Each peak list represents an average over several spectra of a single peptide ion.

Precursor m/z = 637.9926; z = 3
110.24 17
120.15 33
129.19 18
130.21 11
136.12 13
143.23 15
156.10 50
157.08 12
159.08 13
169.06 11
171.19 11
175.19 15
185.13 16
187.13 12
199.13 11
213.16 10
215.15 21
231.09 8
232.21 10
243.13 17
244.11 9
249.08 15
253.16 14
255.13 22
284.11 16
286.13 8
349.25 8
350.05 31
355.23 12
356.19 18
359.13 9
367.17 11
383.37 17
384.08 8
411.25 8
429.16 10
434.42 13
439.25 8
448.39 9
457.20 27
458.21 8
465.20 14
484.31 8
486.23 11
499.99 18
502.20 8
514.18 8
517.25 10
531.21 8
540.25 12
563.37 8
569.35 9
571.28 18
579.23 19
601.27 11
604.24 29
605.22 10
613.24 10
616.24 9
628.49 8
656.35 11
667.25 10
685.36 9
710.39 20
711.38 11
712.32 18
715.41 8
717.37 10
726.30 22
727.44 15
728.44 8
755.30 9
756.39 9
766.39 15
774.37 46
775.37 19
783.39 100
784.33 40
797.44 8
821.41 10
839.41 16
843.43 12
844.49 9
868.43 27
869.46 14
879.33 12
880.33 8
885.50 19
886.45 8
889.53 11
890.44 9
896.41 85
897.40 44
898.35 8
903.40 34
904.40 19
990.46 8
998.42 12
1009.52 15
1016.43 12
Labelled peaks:
m/z 783.39: b7
m/z 896.41: b8
m/z 156.10: y1
m/z 774.37: y7
m/z 897.40: b8 iso1
m/z 784.33: b7 iso1
m/z 903.40: y8
m/z 120.15: immonium F
m/z 350.05: b3
m/z 604.24: y5
m/z 457.20: y4
m/z 726.30: b6
m/z 255.13: y2
m/z 579.23: b5
m/z 904.40: y8 iso1
m/z 775.37: y7 iso1
m/z 356.19: y3
m/z 185.13: a2
m/z 1009.52: b9
m/z 465.20: b4
m/z 1016.43: y9
m/z 667.25: y12 2+
m/z 213.16: b2
m/z 717.37: y6
m/z 605.22: y5 iso1
m/z 458.21: y4 iso1
m/z 439.25: y4-H2O
What it could be:
1. VIHDNFGIIEGLM[+15.9949]TTVH (prob. 0.99)
Elemental formula: C85H134N22O26S; Calculated monoisotopic mass: 1910.9560 Da

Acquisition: Derived from Zea mays. Precursors were fragmented using HCD. Expect fragment mass errors of up to 0.5 m/z.